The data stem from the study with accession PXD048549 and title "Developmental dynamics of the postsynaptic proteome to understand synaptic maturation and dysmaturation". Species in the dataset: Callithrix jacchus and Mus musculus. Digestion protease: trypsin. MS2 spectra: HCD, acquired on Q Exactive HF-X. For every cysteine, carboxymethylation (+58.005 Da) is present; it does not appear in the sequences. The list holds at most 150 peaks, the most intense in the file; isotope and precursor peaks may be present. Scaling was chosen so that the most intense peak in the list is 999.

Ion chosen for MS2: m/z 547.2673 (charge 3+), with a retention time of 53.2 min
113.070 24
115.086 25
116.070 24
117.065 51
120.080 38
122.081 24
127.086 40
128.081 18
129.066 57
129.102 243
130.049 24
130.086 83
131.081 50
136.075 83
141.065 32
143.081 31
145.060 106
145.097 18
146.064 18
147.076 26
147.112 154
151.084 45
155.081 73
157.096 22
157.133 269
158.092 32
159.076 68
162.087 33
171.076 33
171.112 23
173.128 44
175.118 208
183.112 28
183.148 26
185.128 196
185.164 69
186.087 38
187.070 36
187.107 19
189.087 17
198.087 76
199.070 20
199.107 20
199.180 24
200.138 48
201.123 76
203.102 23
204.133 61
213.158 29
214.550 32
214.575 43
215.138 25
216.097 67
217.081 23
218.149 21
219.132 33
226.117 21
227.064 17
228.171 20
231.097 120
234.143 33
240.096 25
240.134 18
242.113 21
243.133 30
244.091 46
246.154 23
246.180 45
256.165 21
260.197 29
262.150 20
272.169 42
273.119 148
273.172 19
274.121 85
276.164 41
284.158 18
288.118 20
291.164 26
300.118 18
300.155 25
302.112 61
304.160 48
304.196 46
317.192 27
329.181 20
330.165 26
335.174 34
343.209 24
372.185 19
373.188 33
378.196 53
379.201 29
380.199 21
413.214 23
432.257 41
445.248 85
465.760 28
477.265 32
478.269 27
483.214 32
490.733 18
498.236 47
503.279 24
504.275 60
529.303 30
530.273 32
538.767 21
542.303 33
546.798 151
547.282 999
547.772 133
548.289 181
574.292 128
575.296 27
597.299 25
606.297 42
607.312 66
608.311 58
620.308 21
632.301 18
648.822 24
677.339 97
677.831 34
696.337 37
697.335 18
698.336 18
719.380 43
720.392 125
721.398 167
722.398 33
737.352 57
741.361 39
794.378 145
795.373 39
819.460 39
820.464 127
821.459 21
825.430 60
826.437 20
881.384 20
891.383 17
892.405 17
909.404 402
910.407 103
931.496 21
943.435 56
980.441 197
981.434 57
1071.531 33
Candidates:
  ASGAGGPSRPEMPAGAAR 90%
PTMs: none; Formula: C66H110N24O23S; Monoisotopic mass: 1638.7896 Da; Mass error: -5.8 ppm; Intensity explained: 10%; Backbone bonds with an ion: 10 of 17; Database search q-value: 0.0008; From protein: Bassoon presynaptic cytomatrix protein (BSN, F6T4B8); Observed mass: 1638.780 Da
Annotated peaks: 131.08 (a_2), 141.07 (b_2-18), 158.09 (y_1-17), 159.08 (b_2), 175.12 (y_1), 198.09 (b_3-18), 216.10 (b_3), 246.15 (y_2), 317.19 (y_3), 445.25 (y_5), 542.30 (y_6), 648.82 (y_13^2), 677.34 (y_14^2), 741.36 (b_9)
Likely interfering peptide: SGQVLEVSGSK, 2+, precursor 545.79. Ions: 145.06 (b_2), 147.11 (y_1), 234.14 (y_2), 273.12 (b_3), 291.16 (y_3), 372.19 (b_4), 378.20 (y_4), 477.27 (y_5)